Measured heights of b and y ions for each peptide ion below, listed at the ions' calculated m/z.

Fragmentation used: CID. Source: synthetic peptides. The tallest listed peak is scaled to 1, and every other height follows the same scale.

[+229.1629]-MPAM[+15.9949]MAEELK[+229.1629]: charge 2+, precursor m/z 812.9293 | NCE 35
  (361.2107,0.77) <b1>
  (376.2757,0.50) <y1>
  (409.7447,0.02) <y5(2+)>
  (458.2635,0.18) <b2>
  (475.2649,0.20) <y6(2+)>
  (489.3598,0.41) <y2>
  (529.3006,0.08) <b3>
  (548.7827,0.03) <y7(2+)>
  (584.3012,0.03) <y8(2+)>
  (618.4024,0.31) <y3>
  (632.8276,0.49) <y9(2+)>
  (676.3360,0.06) <b4>
  (747.4450,0.24) <y4>
  (807.3765,0.03) <b5>
  (818.4821,0.10) <y5>
  (878.4136,0.07) <b6>
  (949.5226,0.10) <y6>
  (1007.4562,0.15) <b7>
  (1096.5580,0.06) <y7>
  (1136.4988,0.20) <b8>
  (1167.5951,0.15) <y8>
  (1249.5828,0.32) <b9>
  (1264.6478,1.00) <y9>

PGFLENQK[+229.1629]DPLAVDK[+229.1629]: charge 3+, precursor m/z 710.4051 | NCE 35
  (302.1499,0.03) <b3>
  (331.2077,0.02) <y4(2+)>
  (376.2757,0.34) <y1>
  (387.7498,0.04) <y5(2+)>
  (415.2340,0.03) <b4>
  (436.2762,0.05) <y6(2+)>
  (491.3027,0.11) <y2>
  (493.7896,0.02) <y7(2+)>
  (544.2766,0.07) <b5>
  (572.3217,0.12) <b8(2+)>
  (590.3711,0.18) <y3>
  (629.8351,1.00) <b9(2+)>
  (658.3195,0.12) <b6>
  (661.4082,0.28) <y4>
  (672.4186,0.15) <y8(2+)>
  (678.3615,0.50) <b10(2+)>
  (734.9035,0.05) <b11(2+)>
  (736.4479,0.54) <y9(2+)>
  (770.4221,0.21) <b12(2+)>
  (774.4922,0.07) <y5>
  (786.3781,0.07) <b7>
  (793.4693,0.12) <y10(2+)>
  (819.9563,0.07) <b13(2+)>
  (857.9906,0.22) <y11(2+)>
  (871.5450,0.57) <y6>
  (877.4697,0.17) <b14(2+)>
  (914.5327,0.08) <y12(2+)>
  (986.5720,0.70) <y7>
  (988.0668,0.23) <y13(2+)>
  (1016.5776,0.03) <y14(2+)>
  (1143.6360,0.01) <b8>
  (1258.6630,0.04) <b9>

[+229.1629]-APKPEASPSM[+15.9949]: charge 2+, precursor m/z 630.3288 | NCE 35
  (253.0853,0.14) <y2>
  (301.2073,0.03) <b1>
  (350.1380,0.71) <y3>
  (412.2474,0.09) <b6(2+)>
  (431.7024,0.06) <y8(2+)>
  (437.1701,0.31) <y4>
  (455.7634,0.09) <b7(2+)>
  (480.2288,0.03) <y9(2+)>
  (504.2898,0.11) <b8(2+)>
  (508.2072,0.14) <y5>
  (526.3550,0.80) <b3>
  (547.8058,0.74) <b9(2+)>
  (623.4078,0.03) <b4>
  (734.3026,0.80) <y7>
  (752.4504,0.17) <b5>
  (823.4875,0.37) <b6>
  (862.3975,0.03) <y8>
  (910.5195,1.00) <b7>
  (1007.5723,0.03) <b8>
  (1094.6044,0.14) <b9>

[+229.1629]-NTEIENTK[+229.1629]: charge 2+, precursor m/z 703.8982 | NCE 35
  (344.2131,0.34) <b1>
  (376.2757,0.38) <y1>
  (417.2502,0.07) <y5(2+)>
  (445.2608,0.22) <b2>
  (477.3234,0.30) <y2>
  (532.2953,0.04) <y7(2+)>
  (574.3034,1.00) <b3>
  (591.3663,0.77) <y3>
  (687.3875,0.75) <b4>
  (720.4089,0.63) <y4>
  (816.4301,0.67) <b5>
  (833.4930,1.00) <y5>
  (930.4730,0.32) <b6>
  (962.5356,0.30) <y6>
  (1031.5206,0.22) <b7>
  (1063.5833,0.51) <y7>

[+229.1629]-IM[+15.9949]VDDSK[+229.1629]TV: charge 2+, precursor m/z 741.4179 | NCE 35
  (343.2543,0.19) <b1>
  (490.2897,0.05) <b2>
  (576.3918,0.04) <y3>
  (589.3581,0.04) <b3>
  (632.3546,0.08) <b7(2+)>
  (663.4238,1.00) <y4>
  (682.8784,0.07) <b8(2+)>
  (778.4508,0.41) <y5>
  (819.4120,0.41) <b5>
  (893.4777,0.14) <y6>
  (906.4440,0.01) <b6>
  (992.5461,0.11) <y7>
  (1139.5815,0.12) <y8>
  (1263.7019,0.07) <b7>

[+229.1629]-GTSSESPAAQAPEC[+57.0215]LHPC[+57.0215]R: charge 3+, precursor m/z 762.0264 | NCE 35
  (285.1343,0.02) <y4(2+)>
  (335.1496,0.02) <y2>
  (341.6763,0.02) <y5(2+)>
  (388.2393,0.03) <b2>
  (421.6916,0.06) <y6(2+)>
  (432.2024,0.67) <y3>
  (475.2714,0.06) <b3>
  (486.2129,0.03) <y7(2+)>
  (534.7393,0.38) <y8(2+)>
  (562.3034,0.06) <b4>
  (569.2613,0.25) <y4>
  (570.2579,0.26) <y9(2+)>
  (634.2872,0.05) <y10(2+)>
  (669.8057,0.09) <y11(2+)>
  (682.3453,0.10) <y5>
  (691.3460,0.21) <b5>
  (705.3243,0.02) <y12(2+)>
  (753.8506,0.13) <y13(2+)>
  (778.3781,0.42) <b6>
  (797.3666,0.07) <y14(2+)>
  (842.3760,0.11) <y6>
  (861.8879,0.02) <y15(2+)>
  (905.4040,0.02) <y16(2+)>
  (926.9385,0.95) <b16(2+)>
  (946.4679,0.22) <b8>
  (948.9200,0.03) <y17(2+)>
  (971.4186,0.05) <y7>
  (975.4648,0.02) <b17(2+)>
  (999.4438,0.02) <y18(2+)>
  (1017.5050,0.21) <b9>
  (1055.4802,0.05) <b18(2+)>
  (1068.4713,1.00) <y8>
  (1139.5084,0.25) <y9>
  (1145.5636,0.17) <b10>
  (1216.6007,0.35) <b11>
  (1267.5670,0.07) <y10>
  (1338.6041,0.02) <y11>
  (1442.6960,0.02) <b13>
  (1602.7267,0.01) <b14>
  (1715.8108,0.06) <b15>

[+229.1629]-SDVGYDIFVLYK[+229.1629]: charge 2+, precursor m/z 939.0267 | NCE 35
  (317.2022,0.05) <b1>
  (376.2757,0.21) <y1>
  (432.2292,0.48) <b2>
  (531.2976,0.12) <b3>
  (539.3391,0.34) <y2>
  (588.3190,0.13) <b4>
  (652.4232,0.43) <y3>
  (723.4157,0.08) <y10(2+)>
  (751.3824,0.39) <b5>
  (866.4093,1.00) <b6>
  (898.5599,0.33) <y5>
  (979.4934,0.30) <b7>
  (1011.6440,0.68) <y6>
  (1126.5618,0.48) <b8>
  (1225.6302,0.34) <b9>
  (1289.7343,0.06) <y8>
  (1338.7142,0.23) <b10>
  (1346.7557,0.22) <y9>
  (1445.8242,0.27) <y10>
  (1501.7776,0.10) <b11>
  (1560.8511,0.05) <y11>

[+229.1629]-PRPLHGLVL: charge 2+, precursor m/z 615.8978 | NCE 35
  (344.2544,0.10) <y3>
  (415.7635,0.16) <b5(2+)>
  (444.2743,0.35) <b6(2+)>
  (483.3241,0.01) <b2>
  (500.8163,0.98) <b7(2+)>
  (538.3348,0.04) <y5>
  (550.3505,1.00) <b8(2+)>
  (693.4609,0.05) <b4>
  (830.5198,0.04) <b5>
  (887.5413,0.02) <b6>
  (1000.6254,0.02) <b7>

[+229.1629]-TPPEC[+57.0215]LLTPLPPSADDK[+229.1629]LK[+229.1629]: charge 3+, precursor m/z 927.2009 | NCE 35
  (331.2179,0.05) <b1>
  (376.2757,0.20) <y1>
  (423.8125,0.05) <y3(2+)>
  (481.3260,0.10) <y4(2+)>
  (489.3598,0.05) <y2>
  (654.3660,0.05) <b4>
  (714.9268,0.40) <y9(2+)>
  (771.4688,0.10) <y10(2+)>
  (814.3967,0.10) <b5>
  (819.9952,0.25) <y11(2+)>
  (846.6177,0.20) <y3>
  (870.5190,1.00) <y12(2+)>
  (961.6447,0.05) <y4>
  (983.6031,0.10) <y14(2+)>
  (1040.5648,0.05) <b7>
  (1076.6716,0.10) <y5>
  (1141.6124,0.10) <b8>
  (1146.1215,0.10) <b17(2+)>
  (1176.6661,0.05) <y17(2+)>
  (1202.6636,0.15) <b18(2+)>
  (1225.1925,0.15) <y18(2+)>
  (1331.7935,0.05) <y8>
  (1351.7493,0.10) <b10>
  (1428.8462,0.10) <y9>

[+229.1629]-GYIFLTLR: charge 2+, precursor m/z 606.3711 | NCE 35
  (175.1190,0.12) <y1>
  (287.1917,0.12) <b1>
  (288.2030,0.07) <y2>
  (389.2507,0.06) <y3>
  (450.2550,0.31) <b2>
  (463.2789,0.02) <y7(2+)>
  (502.3347,0.11) <y4>
  (563.3391,0.65) <b3>
  (649.4032,0.29) <y5>
  (710.4075,1.00) <b4>
  (762.4872,0.28) <y6>
  (823.4915,0.93) <b5>
  (924.5392,0.83) <b6>
  (925.5505,0.51) <y7>
  (1037.6233,0.21) <b7>

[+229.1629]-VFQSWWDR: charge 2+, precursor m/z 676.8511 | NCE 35
  (290.1459,0.02) <y2>
  (329.2386,0.29) <b1>
  (476.3070,0.21) <b2>
  (604.3656,0.26) <b3>
  (662.3045,0.09) <y4>
  (691.3976,0.21) <b4>
  (749.3365,0.16) <y5>
  (877.4769,0.54) <b5>
  (1024.4635,0.69) <y7>
  (1063.5563,0.14) <b6>
  (1178.5833,1.00) <b7>

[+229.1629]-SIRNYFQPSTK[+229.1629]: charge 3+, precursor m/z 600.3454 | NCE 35
  (293.6974,0.04) <b3(2+)>
  (317.2022,0.02) <b1>
  (331.2077,0.08) <y4(2+)>
  (350.7188,0.04) <b4(2+)>
  (376.2757,0.10) <y1>
  (430.2863,0.03) <b2>
  (432.2505,0.06) <b5(2+)>
  (477.3234,0.13) <y2>
  (505.7847,0.12) <b6(2+)>
  (564.3555,0.14) <y3>
  (569.8140,1.00) <b7(2+)>
  (586.3874,0.08) <b3>
  (618.3403,0.05) <b8(2+)>
  (661.4082,0.85) <y4>
  (685.3749,0.02) <y9(2+)>
  (712.3802,0.06) <b10(2+)>
  (741.9169,0.05) <y10(2+)>
  (789.4668,0.04) <y5>
  (863.4937,0.01) <b5>
  (936.5352,0.02) <y6>
  (1010.5621,0.05) <b6>
  (1099.5985,0.02) <y7>
  (1138.6206,0.10) <b7>

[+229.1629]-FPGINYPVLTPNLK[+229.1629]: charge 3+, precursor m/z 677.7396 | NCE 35
  (350.7314,0.32) <y4(2+)>
  (376.2757,0.17) <y1>
  (377.2386,0.07) <b1>
  (401.2552,0.10) <y5(2+)>
  (457.7972,0.09) <y6(2+)>
  (474.2914,0.02) <b2>
  (489.3598,0.06) <y2>
  (507.3315,0.01) <y7(2+)>
  (531.3129,0.02) <b3>
  (555.8578,0.28) <y8(2+)>
  (603.4027,0.10) <y3>
  (637.3895,0.07) <y9(2+)>
  (644.3969,0.10) <b4>
  (700.4555,1.00) <y4>
  (758.4398,0.14) <b5>
  (779.4637,0.01) <y12(2+)>
  (801.5032,0.31) <y5>
  (827.9901,0.01) <y13(2+)>
  (914.5872,0.08) <y6>
  (921.5032,0.39) <b6>
  (1013.6556,0.02) <y7>
  (1110.7084,0.05) <y8>
  (1117.6244,0.16) <b8>
  (1230.7084,0.03) <b9>
  (1331.7561,0.05) <b10>